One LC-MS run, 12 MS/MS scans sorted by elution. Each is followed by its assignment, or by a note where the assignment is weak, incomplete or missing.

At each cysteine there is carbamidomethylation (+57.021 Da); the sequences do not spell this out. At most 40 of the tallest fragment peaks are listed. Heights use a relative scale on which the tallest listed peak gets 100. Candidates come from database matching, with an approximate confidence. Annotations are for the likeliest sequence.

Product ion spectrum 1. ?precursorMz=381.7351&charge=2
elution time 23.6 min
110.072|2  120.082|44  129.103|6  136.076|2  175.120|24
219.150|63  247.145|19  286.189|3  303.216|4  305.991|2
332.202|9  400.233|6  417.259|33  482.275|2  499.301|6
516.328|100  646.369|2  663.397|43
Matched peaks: Imm-F = 120.082, y1 = 175.120, a2 = 219.150, b2 = 247.145, y2-NH3 = 286.189, y2 = 303.216, y5++ = 332.202, y3-NH3 = 400.233, y3 = 417.259, y4-NH3 = 499.301, y4 = 516.328, y5-NH3 = 646.369, y5 = 663.397
Likeliest peptide: VFVNKR, 99%
PTMs: none; Protein: WD repeat-containing protein 44 (WDR44, Q5JSH3); Location: 904-909; Neutral mass: 761.456 Da

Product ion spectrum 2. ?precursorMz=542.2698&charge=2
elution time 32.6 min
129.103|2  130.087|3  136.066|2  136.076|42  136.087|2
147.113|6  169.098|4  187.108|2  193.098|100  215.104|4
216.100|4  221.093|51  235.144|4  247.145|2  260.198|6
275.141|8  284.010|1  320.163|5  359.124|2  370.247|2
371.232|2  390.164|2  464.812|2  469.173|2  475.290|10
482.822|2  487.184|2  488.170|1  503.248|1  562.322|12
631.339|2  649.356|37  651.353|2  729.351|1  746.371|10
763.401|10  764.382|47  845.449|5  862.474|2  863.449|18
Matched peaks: y1-H2O = 129.103, y1-NH3 = 130.087, Imm-Y = 136.076, y1 = 147.113, internal VN[Deamidated]-CO = 187.108, a2 = 193.098, internal VN[Deamidated] = 215.104, internal SQ = 216.100, b2 = 221.093, y2 = 260.198, b3 = 320.163, y3-H2O = 370.247, y3-NH3 = 371.232, internal SSSQ = 390.164, y4 = 475.290, y5 = 562.322, y6-H2O = 631.339, y6 = 649.356, y7-H2O = 746.371, y7 = 764.382, y8 = 863.449
Likeliest peptide: GYVN[Deamidated]SSSQIK, 99%
PTMs: deamidation on N4; Protein: WD repeat-containing protein 44 (WDR44, Q5JSH3); Location: 782-791; Neutral mass: 1082.525 Da

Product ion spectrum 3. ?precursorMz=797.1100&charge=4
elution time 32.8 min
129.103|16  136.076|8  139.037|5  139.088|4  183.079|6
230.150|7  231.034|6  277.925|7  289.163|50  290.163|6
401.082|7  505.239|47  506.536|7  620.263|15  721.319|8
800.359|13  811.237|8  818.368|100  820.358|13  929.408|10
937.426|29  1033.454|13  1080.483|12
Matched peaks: Imm-Y = 136.076, b2 = 230.150, y3 = 289.163, y5 = 505.239, y6 = 620.263, y7 = 721.319, y8-H2O = 800.359, y8 = 818.368, y9-NH3 = 929.408, b8 = 937.426, y10 = 1033.454, y20-NH3++ = 1080.483
Likeliest peptide: TKEYVSNDAAQSDDEEKLQSQPTDTDGGR via the M+1 peak, 60% / TKEYVSNDAAQ[Deamidated]SDDEEKLQSQPTDTDGGR, 15% / TKEYVSNDAAQSDDEEKLQ[Deamidated]SQPTDTDGGR, 10% / anything else, 15%
Protein: WD repeat-containing protein 44 (WDR44, Q5JSH3); Location: 392-420; Neutral mass: 3184.411 Da (M+1 peak)

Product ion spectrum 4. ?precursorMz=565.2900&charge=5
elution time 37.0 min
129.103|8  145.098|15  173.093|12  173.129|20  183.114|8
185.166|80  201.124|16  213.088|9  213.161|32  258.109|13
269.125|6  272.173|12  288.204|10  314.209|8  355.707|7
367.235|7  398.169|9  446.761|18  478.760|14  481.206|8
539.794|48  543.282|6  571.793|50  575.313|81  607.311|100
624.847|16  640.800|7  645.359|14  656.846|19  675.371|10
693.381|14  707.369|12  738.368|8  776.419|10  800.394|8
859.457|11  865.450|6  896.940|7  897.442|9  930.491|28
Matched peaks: internal TA-CO = 145.098, internal TA = 173.093, internal VT-CO = 173.129, internal VT-H2O = 183.114, a2 = 185.166, internal VT = 201.124, internal PD = 213.088, b2 = 213.161, internal QE = 258.109, y2 = 272.173, b3 = 314.209, y6++ = 355.707, b4-H2O = 367.235, internal PDGQ = 398.169, y8-CH4SO++ = 446.761, y8++ = 478.760, y10-CH4SO++ = 539.794, y9++ = 543.282, y10++ = 571.793, y11-CH4SO++ = 575.313, y11++ = 607.311, y12-CH4SO++ = 624.847, y12++ = 656.846, y13-CH4SO++ = 675.371, y6-NH3 = 693.381, y13++ = 707.369, y17-H2O++ = 896.940, y17-NH3++ = 897.442
Likeliest peptide: IVTAQENGKAPDGQTVAGEVM[Oxidation]GPQRPR, 90%
PTMs: oxidation on M21; Protein: WD repeat-containing protein 44 (WDR44, Q5JSH3); Location: 315-341; Neutral mass: 2821.414 Da

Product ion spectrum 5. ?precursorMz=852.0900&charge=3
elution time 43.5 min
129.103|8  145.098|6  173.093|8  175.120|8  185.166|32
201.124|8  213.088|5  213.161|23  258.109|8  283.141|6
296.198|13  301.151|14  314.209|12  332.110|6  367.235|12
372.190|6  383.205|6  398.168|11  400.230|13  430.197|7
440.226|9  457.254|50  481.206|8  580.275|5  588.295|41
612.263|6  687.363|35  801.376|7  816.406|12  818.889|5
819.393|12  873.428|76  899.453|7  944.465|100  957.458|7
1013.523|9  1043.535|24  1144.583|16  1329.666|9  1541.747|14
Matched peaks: internal TA-CO = 145.098, internal TA = 173.093, y1 = 175.120, a2 = 185.166, internal VT = 201.124, internal PD = 213.088, b2 = 213.161, internal QE = 258.109, internal GPQ = 283.141, b3-H2O = 296.198, internal TAQ = 301.151, b3 = 314.209, b4-H2O = 367.235, internal N[Deamidated]GKA = 372.190, y3-NH3 = 383.205, internal PDGQ = 398.168, y3 = 400.230, internal TAQE = 430.197, y4-NH3 = 440.226, y4 = 457.254, y5 = 588.295, y6 = 687.363, y7 = 816.406, y8 = 873.428, y18++ = 899.453, y9 = 944.465, b10 = 1013.523, y10 = 1043.535, y11 = 1144.583, y13 = 1329.666, y15 = 1541.747
Likeliest peptide: IVTAQEN[Deamidated]GKAPDGQTVAGEVMGPQR, 90% / IVTAQ[Deamidated]ENGKAPDGQTVAGEVMGPQR, 10%
Same sequence; the site is what is uncertain.
PTMs: deamidation on N7; Protein: WD repeat-containing protein 44 (WDR44, Q5JSH3); Location: 315-339; Neutral mass: 2553.248 Da

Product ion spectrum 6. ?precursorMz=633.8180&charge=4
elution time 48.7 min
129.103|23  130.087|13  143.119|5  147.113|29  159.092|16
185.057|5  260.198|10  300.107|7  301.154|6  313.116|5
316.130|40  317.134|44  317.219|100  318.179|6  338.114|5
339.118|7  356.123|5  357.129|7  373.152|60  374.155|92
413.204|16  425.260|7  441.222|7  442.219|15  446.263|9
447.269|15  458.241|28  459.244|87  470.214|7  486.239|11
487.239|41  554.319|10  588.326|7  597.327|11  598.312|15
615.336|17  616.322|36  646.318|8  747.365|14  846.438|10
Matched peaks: y1-H2O = 129.103, y1-NH3 = 130.087, y1 = 147.113, b2-H2O = 185.057, y3-NH3 = 301.154, b3-H2O = 313.116, y3 = 318.179, y6 = 646.318, y7 = 747.365, y8 = 846.438
Likeliest peptide: DSQPSLDLASATSGDKIVTAQENGK, 60% / anything else, 40%
Neutral mass: 2531.243 Da

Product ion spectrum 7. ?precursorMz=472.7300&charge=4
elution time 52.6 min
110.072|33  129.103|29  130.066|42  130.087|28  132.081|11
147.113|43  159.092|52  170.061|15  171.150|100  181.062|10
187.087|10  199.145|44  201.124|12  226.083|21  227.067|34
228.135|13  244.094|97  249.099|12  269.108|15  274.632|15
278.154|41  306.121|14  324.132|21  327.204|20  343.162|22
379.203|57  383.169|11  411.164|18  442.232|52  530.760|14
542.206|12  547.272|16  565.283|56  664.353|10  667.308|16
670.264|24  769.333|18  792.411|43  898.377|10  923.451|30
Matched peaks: Imm-H = 110.072, y1-H2O = 129.103, y1-NH3 = 130.087, y1 = 147.113, Imm-W = 159.092, a2 = 171.150, b2 = 199.145, internal LS = 201.124, internal VQ = 228.135, internal QD = 244.094, internal HM = 269.108, y4-NH3++ = 274.632, y2 = 278.154, internal GEH-H2O = 306.121, internal GEH = 324.132, b3 = 327.204, internal VQD = 343.162, y3 = 379.203, internal SGEH = 411.164, b4 = 442.232, y9++ = 530.760, y4-H2O = 547.272, y4 = 565.283, y5 = 664.353, y12++ = 667.308, y7 = 792.411, y8 = 923.451
Likeliest peptide: VVQDLSGEHMGAVWTMK, 90%
PTMs: none; Protein: WD repeat-containing protein 44 (WDR44, Q5JSH3); Location: 502-518; Neutral mass: 1886.891 Da

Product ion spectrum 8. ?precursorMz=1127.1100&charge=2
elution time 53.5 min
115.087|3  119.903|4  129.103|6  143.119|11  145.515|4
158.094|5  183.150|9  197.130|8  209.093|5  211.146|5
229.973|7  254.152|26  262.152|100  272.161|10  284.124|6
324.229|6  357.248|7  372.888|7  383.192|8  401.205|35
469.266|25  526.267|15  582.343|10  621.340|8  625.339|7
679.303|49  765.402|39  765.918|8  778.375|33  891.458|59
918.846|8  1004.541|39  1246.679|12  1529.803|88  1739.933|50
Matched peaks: y1-NH3 = 158.094, internal PL-CO = 183.150, b2-H2O = 197.130, internal PL = 211.146, b3-H2O = 254.152, y2 = 262.152, b3 = 272.161, internal PGE = 284.124, internal TGIE = 401.205, internal PGENK = 526.267, b12++ = 625.339, y6 = 679.303, y14++ = 765.402, y7 = 778.375, y8 = 891.458, y9 = 1004.541, y11 = 1246.679, y14 = 1529.803, y16 = 1739.933
Likeliest peptide: ITGIEPLPGENKILVTSNDSR, 85% / anything else, 15%
PTMs: none; Protein: WD repeat-containing protein 44 (WDR44, Q5JSH3); Location: 745-765; Neutral mass: 2252.205 Da

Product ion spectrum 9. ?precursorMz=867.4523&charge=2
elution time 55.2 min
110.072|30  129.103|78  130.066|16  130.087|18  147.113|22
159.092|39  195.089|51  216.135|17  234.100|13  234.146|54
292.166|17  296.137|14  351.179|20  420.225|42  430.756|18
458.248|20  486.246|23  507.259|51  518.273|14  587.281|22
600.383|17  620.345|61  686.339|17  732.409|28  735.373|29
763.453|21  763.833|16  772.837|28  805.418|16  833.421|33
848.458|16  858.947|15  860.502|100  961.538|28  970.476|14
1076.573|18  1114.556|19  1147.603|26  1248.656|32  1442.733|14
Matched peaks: Imm-H = 110.072, y1-H2O = 129.103, y1-NH3 = 130.087, y1 = 147.113, Imm-W = 159.092, internal GH = 195.089, y2-H2O = 216.135, y2 = 234.146, b2 = 292.166, internal GHT = 296.137, y3 = 420.225, b4 = 486.246, y4 = 507.259, y5 = 620.345, y6 = 735.373, y7 = 848.458, precursor-NH3++ = 858.947, y8 = 961.538, y9 = 1076.573, b10 = 1114.556, y10 = 1147.603, y11 = 1248.656, y13 = 1442.733
Likeliest peptide: YKGHTADLLDLSWSK, 99%
PTMs: none; Protein: WD repeat-containing protein 44 (WDR44, Q5JSH3); Location: 603-617; Neutral mass: 1732.890 Da

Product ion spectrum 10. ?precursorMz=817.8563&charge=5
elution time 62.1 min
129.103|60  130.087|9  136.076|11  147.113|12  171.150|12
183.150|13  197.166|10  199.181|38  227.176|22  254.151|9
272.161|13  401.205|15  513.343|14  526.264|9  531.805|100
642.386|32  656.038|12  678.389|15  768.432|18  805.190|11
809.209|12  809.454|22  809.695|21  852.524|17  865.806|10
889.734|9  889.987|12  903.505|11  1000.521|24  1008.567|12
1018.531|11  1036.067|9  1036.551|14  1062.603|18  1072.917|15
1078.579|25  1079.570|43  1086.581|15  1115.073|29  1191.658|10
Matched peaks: y1-H2O = 129.103, y1-NH3 = 130.087, Imm-Y = 136.076, y1 = 147.113, internal ITG-H2O = 254.151, internal ITG = 272.161, internal TGIE = 401.205, b5 = 513.343, internal PGENK = 526.264, y9++ = 531.805, b6 = 642.386, y16+++ = 656.038, y6 = 678.389, b8 = 852.524, y22+++ = 865.806, y23+++ = 903.505, b27+++ = 1008.567, y9 = 1062.603, y28+++ = 1078.579, y31+++ = 1191.658
Likeliest peptide: KITGIEPLPGENKILVTSNDSRIRLYDLRDLSLSMK, 90%
PTMs: none; Protein: WD repeat-containing protein 44 (WDR44, Q5JSH3); Location: 744-779; Neutral mass: 4084.245 Da

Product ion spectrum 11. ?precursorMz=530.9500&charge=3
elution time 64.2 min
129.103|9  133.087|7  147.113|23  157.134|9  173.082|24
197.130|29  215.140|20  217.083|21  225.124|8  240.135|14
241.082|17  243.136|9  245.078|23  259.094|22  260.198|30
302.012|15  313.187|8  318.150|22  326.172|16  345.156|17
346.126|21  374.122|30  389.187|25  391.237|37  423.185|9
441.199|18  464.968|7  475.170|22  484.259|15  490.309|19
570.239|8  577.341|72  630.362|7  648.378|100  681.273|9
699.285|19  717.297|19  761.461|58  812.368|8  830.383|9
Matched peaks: y1-H2O = 129.103, y1 = 147.113, a2 = 215.140, internal TD = 217.083, b2-H2O = 225.124, internal EE-H2O = 241.082, b2 = 243.136, internal DE = 245.078, internal EE = 259.094, y2 = 260.198, internal SVM = 318.150, b3-H2O = 326.172, internal TDE = 346.126, internal DEE = 374.122, internal ASVM = 389.187, y3 = 391.237, b4-H2O = 441.199, internal TDEE = 475.170, y4 = 490.309, b5-H2O = 570.239, y5 = 577.341, y6-H2O = 630.362, y6 = 648.378, b6-H2O = 699.285, b6 = 717.297, y7 = 761.461, b7-H2O = 812.368, b7 = 830.383
Likeliest peptide: ELTDEEILASVMIK, 99%
PTMs: none; Protein: WD repeat-containing protein 44 (WDR44, Q5JSH3); Location: 347-360; Neutral mass: 1589.828 Da

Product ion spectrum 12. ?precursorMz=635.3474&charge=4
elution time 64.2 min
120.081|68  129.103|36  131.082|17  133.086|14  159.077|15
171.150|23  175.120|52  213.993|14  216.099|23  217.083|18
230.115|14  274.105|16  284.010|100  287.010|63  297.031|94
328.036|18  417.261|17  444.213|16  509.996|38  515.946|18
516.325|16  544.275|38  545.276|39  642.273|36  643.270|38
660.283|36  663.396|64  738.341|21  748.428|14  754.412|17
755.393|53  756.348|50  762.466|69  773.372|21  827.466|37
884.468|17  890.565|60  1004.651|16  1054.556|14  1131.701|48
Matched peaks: Imm-F = 120.081, internal SA-CO = 131.082, internal SA = 159.077, y1 = 175.120, internal NT = 216.099, b2 = 217.083, internal TGA = 230.115, internal SAD = 274.105, y3 = 417.261, internal NTEV = 444.213, y4 = 516.325, b6-H2O = 642.273, b6 = 660.283, y5 = 663.396, b7-NH3 = 756.348, y6 = 762.466, b7 = 773.372, y7 = 890.565, y10 = 1131.701
Likeliest peptide: TDNTEVLLSADFTGAIKVFVNKR, 90%
PTMs: none; Protein: WD repeat-containing protein 44 (WDR44, Q5JSH3); Location: 887-909; Neutral mass: 2537.360 Da

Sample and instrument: The analysed material came from Homo sapiens. Proteins were digested with trypsin. Dissociation method: HCD.